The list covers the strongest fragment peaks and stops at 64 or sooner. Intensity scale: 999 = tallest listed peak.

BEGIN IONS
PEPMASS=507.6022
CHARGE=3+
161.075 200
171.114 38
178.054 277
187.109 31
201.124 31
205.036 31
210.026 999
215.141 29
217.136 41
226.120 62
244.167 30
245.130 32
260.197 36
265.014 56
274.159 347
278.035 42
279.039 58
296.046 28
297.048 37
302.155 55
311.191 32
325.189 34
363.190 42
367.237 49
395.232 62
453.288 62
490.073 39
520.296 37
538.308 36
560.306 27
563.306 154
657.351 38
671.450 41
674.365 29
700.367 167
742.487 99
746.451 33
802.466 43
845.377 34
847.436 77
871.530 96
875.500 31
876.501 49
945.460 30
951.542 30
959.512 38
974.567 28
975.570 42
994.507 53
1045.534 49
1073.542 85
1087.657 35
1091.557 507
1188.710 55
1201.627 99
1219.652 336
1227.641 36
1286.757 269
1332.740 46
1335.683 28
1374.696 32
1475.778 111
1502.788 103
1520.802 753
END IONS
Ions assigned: 1520.802 prec+, 1091.557 y9+, 274.159 a2+, 1219.652 y10+, 161.075 a1+, 700.367 y6+, 563.306 y5+, 1073.542 y9-H2O+, 847.436 y7+, 302.155 b2+, 994.507 y8+, 1045.534 b8+, 1332.740 y11+, 363.190 y3+, 657.351 b5-NH3+, 520.296 int. KPFF, 1227.641 b10-H2O+, 1374.696 b11+
Sequence: [Carbamidomethyl]-MIKPFFHSLSEK
Assignment confidence: 70%
Runners-up: M[Carbamidomethyl]IKPFFHSLSEK [15%]
These differ only in where the modification sits.
Species: Homo sapiens
Neutral mass: 1519.785 Da

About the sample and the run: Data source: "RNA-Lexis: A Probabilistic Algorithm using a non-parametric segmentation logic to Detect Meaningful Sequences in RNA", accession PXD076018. The biological material was derived from Homo sapiens. The protease used was trypsin. Instrument = Orbitrap Exploris 480. Multiply charged fragments may be listed at their singly charged m/z, since the data were charge-deconvoluted.